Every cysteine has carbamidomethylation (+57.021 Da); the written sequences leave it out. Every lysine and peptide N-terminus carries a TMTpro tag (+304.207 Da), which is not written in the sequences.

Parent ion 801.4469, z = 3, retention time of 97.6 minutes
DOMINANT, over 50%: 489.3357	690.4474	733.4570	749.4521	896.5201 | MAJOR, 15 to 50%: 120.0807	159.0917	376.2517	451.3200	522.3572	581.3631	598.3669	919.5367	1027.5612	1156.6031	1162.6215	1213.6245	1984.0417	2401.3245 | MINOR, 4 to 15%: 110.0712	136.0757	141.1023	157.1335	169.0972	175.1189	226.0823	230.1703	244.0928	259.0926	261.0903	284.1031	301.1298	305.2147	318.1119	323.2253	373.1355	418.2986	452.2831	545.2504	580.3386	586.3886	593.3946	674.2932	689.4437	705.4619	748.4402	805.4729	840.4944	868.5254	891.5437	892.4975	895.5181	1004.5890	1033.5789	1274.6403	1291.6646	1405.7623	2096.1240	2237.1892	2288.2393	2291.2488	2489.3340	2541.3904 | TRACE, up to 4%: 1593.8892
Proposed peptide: LYPAFMEGIALSDPAAK
Assignment confidence: high
Mods: only the fixed ones | Precursor error: -1.0 ppm | Matched intensity: 50% | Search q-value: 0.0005
Identified fragments:
Imm-F	120.0807
Imm-Y	136.0757
internal PA-CO	141.1023
internal PA	169.0972
internal ME	261.0903
cleaved tag	305.2147
internal MEG	318.1119
b1	418.2986
y1	451.3200
y2	522.3572
b2	581.3631
y3	593.3946
y4	690.4474
b4	749.4521
y5	805.4729
a5	868.5254
y6	892.4975
b5	896.5201
b6	1027.5612
b7	1156.6031
b8	1213.6245

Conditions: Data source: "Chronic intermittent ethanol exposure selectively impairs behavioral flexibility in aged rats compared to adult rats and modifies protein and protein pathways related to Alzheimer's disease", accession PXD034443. The biological material was derived from Rattus norvegicus. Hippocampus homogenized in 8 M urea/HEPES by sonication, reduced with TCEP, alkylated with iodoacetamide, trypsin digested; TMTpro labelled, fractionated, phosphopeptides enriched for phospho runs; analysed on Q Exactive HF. Sample details: material: hippocampus; time: young adult (8 weeks old at start); tmt mix: ethanol gavage and water gavage rats; fraction: 13. Protein cleavage by trypsin. Measured on Q Exactive HF.